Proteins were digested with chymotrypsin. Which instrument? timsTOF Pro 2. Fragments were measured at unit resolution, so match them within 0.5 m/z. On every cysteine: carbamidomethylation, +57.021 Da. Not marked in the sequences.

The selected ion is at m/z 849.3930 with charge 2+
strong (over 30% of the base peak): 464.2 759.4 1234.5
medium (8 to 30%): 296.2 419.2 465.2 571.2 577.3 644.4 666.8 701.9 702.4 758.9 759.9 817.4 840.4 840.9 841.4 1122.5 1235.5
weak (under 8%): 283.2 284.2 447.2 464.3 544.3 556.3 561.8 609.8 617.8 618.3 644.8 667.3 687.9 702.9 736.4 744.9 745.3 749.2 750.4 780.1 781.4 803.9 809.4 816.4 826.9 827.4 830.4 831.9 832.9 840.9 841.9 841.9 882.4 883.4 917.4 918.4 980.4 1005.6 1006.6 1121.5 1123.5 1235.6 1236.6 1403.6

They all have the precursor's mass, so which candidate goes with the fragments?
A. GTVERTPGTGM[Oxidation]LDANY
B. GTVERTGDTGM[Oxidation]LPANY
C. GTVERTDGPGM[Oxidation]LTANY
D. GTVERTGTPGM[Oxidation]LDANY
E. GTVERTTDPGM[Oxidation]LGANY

Answer: B, GTVERTGDTGM[Oxidation]LPANY. Matched fragment ions of the b and y series: 4 for A, 13 for B, 7 for C, 4 for D and 5 for E.

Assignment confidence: secure
Assignments:
  296.2 y(2)
  447.2 y(4)-NH3
  464.2 y(4)
  577.3 y(5)
  644.4 b(6)
  701.9 b(14)++
  758.9 b(15)++
  781.4 y(7)
  816.4 b(8)
  840.4 p-H2O++
  882.4 y(8)
  917.4 b(9)
  980.4 y(9)-NH3
  1121.5 b(11)
  1234.5 b(12)
  1235.5 b(12) 13C